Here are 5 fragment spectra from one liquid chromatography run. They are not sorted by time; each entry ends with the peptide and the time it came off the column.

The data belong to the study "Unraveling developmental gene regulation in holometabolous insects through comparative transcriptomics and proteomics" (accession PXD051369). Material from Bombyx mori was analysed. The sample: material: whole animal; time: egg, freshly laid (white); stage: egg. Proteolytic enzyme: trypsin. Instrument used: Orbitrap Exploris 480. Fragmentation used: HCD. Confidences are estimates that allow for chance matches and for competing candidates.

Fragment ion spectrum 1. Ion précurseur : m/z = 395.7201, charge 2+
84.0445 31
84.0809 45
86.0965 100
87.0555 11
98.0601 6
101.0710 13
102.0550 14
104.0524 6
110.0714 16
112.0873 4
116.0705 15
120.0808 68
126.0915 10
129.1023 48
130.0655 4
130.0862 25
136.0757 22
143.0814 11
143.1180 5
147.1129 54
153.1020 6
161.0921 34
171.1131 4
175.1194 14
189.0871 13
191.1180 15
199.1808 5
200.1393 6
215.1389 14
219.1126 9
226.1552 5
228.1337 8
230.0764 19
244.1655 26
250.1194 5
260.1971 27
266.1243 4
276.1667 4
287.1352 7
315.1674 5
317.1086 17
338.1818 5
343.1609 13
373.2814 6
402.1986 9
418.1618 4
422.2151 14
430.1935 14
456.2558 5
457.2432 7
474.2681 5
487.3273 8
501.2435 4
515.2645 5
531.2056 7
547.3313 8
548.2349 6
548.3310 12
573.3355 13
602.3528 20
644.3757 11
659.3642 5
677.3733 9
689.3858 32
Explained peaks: 86.0965: imm. L/I; 147.1129: y1; 129.1023: y1-H2O; 84.0809: imm. K-NH3; 161.0921: a2; 689.3858: y6; 260.1971: y2; 244.1655: y4(2+); 130.0862: y1-NH3; 602.3528: y5; 317.1086: int(SN(+0.98)N); 430.1935: int(SN(+0.98)NI); 189.0871: b2; 343.1609: int(N(+0.98)NI); 87.0555: imm. N; 487.3273: y4; 373.2814: y3; 418.1618: b4
Best hit: TSN(+0.98)NIIK
Confidence: good, 90%
Other candidates: TSNN(+0.98)IIK (speculative, 10%)
These differ only in where the modification sits.
Eluted at 33.9 min

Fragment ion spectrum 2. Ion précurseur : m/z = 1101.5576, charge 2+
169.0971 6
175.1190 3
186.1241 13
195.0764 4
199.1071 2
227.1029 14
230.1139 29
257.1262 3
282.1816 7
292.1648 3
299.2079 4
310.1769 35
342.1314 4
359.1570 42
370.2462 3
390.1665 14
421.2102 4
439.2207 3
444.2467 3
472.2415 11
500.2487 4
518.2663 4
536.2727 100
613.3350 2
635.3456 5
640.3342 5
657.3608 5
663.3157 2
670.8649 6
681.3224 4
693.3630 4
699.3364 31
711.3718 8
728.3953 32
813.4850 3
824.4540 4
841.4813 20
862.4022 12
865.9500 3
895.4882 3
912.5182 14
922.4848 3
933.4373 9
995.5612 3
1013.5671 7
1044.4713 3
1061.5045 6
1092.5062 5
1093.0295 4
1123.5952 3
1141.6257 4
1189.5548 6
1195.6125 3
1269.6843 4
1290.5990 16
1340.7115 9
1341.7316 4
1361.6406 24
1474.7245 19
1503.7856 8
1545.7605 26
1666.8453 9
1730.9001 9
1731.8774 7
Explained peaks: 536.2727: y4; 359.1570: b3; 310.1769: y2; 728.3953: b6; 699.3364: y5; 230.1139: b2; 1545.7605: y13; 1361.6406: y11; 841.4813: b7; 1474.7245: y12; 1290.5990: y10; 912.5182: b8; 227.1029: int(PE); 390.1665: int(YPE); 862.4022: y6; 472.2415: b4; 933.4373: y7; 1340.7115: b12; 1666.8453: b14; 711.3718: b6-NH3; 1503.7856: b13; 1013.5671: b9; 1189.5548: y9; 1061.5045: y8; 670.8649: b12(2+); 635.3456: b11(2+); 657.3608: b5; 640.3342: b5-NH3; 1269.6843: b11; 518.2663: y4-H2O; 824.4540: b7-NH3; 1141.6257: b10; 342.1314: b3-NH3; 299.2079: int(LK(+57.02)); 681.3224: y11(2+); 421.2102: y3-H2O; 865.9500: y14(2+); 444.2467: a4; 292.1648: y2-H2O; 439.2207: y3; 995.5612: b9-H2O; 370.2462: int(LK(+57.02)A); 257.1262: int(QQ); 895.4882: b8-NH3; 813.4850: a7; 922.4848: y15(2+); 1044.4713: y8-NH3; 199.1071: int(PE-CO)
Best hit: TQELK(+57.02)ALATQQAYYPEYK
Confidence: good, 90%
Eluted at 72.5 min

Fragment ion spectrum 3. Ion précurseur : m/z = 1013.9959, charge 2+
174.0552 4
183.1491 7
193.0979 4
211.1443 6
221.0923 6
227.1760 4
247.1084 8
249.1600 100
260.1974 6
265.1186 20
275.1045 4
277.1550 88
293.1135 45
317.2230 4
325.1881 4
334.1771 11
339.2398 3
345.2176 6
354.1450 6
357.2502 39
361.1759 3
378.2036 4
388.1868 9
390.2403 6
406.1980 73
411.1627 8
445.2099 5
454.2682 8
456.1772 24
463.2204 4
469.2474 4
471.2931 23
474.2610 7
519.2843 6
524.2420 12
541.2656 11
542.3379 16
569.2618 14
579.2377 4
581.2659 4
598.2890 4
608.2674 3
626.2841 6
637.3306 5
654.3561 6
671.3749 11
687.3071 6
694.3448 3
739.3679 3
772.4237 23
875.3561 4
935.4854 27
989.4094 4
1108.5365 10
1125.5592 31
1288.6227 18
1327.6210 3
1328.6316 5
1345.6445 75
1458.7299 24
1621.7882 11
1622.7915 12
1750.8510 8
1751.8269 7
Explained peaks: 249.1600: a2; 277.1550: b2; 1345.6445: y11; 406.1980: b3; 293.1135: int(YE); 357.2502: y3; 1125.5592: y9; 935.4854: y8; 456.1772: int(YEY); 1458.7299: y12; 772.4237: y7; 471.2931: y4; 265.1186: int(YT); 1288.6227: y10; 569.2618: b4; 1622.7915: y13 isotope; 334.1771: int(YLG); 541.2656: a4; 671.3749: y6; 1621.7882: y13; 1108.5365: y9-NH3; 388.1868: b3-H2O; 247.1084: int(YT-H2O); 454.2682: y4-NH3; 1750.8510: y14; 183.1491: int(PL-CO); 354.1450: int(YW(+3.99)); 260.1974: y2; 221.0923: int(GY); 211.1443: int(PL); 463.2204: int(EYLG); 193.0979: int(GY-CO); 378.2036: a3; 275.1045: int(YE-H2O); 325.1881: int(NPL); 739.3679: b6; 339.2398: y3-H2O
Best hit: LYEYLGYW(+3.99)YTEANPLK
Confidence: good, 90%
Eluted at 108.2 min

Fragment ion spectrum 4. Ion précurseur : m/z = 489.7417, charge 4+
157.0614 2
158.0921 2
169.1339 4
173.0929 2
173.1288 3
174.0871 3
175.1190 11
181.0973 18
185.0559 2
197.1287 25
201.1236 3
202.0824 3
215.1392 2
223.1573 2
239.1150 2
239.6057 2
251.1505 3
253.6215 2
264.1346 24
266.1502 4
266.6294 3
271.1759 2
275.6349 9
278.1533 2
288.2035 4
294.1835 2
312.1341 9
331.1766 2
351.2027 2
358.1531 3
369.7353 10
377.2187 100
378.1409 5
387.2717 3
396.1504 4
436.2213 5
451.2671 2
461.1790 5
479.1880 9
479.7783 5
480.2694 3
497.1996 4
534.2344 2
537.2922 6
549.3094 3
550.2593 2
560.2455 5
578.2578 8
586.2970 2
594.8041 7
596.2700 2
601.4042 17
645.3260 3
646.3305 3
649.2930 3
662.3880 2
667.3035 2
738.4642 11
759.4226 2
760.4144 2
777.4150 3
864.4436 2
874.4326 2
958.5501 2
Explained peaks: 601.4042: y5; 738.4642: y6; 175.1190: y1; 369.7353: y6(2+); 479.1880: b4-H2O; 578.2578: b5-H2O; 594.8041: y10(2+); 537.2922: y9(2+); 479.7783: y8(2+); 378.1409: b3-H2O; 497.1996: b4; 396.1504: b3; 288.2035: y2; 387.2717: y3; 649.2930: b6-H2O; 645.3260: y11(2+); 358.1531: int(GYH); 596.2700: b5; 667.3035: b6; 271.1759: y2-NH3; 158.0921: y1-NH3; 451.2671: y7(2+); 586.2970: y10-NH3(2+); 958.5501: y8
Best hit: EEHTVATDDGYHLTVLR
Confidence: firm, 99%
Eluted at 66.2 min

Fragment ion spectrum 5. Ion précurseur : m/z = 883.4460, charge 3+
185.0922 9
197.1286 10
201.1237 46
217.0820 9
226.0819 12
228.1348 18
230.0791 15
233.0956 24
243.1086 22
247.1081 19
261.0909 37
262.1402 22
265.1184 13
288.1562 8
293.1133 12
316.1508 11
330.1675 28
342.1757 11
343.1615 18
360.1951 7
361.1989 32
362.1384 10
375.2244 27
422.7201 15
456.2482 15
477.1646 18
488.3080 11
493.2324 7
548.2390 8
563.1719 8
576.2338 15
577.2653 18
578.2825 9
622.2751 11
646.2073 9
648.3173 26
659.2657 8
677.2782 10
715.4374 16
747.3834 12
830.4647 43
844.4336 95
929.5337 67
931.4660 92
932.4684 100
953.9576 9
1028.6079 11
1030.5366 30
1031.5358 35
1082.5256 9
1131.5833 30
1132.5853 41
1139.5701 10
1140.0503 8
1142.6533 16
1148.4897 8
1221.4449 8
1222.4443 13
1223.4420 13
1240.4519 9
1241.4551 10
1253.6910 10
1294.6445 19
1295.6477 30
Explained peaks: 929.5337: y8; 201.1237: b2; 830.4647: y7; 330.1675: b3; 375.2244: y3; 243.1086: int(GQG); 262.1402: y2; 343.1615: int(N(+0.98)NL); 715.4374: y6; 1142.6533: y10; 456.2482: int(N(+0.98)NLI); 488.3080: y4; 342.1757: int(VQN); 1028.6079: y9; 622.2751: b5; 1253.6910: y11-NH3; 1148.4897: b11-H2O; 493.2324: b4
Best hit: SLEYESQGQGSIVQNVVN(+0.98)NLIIDK
Confidence: good, 85%
Eluted at 100.2 min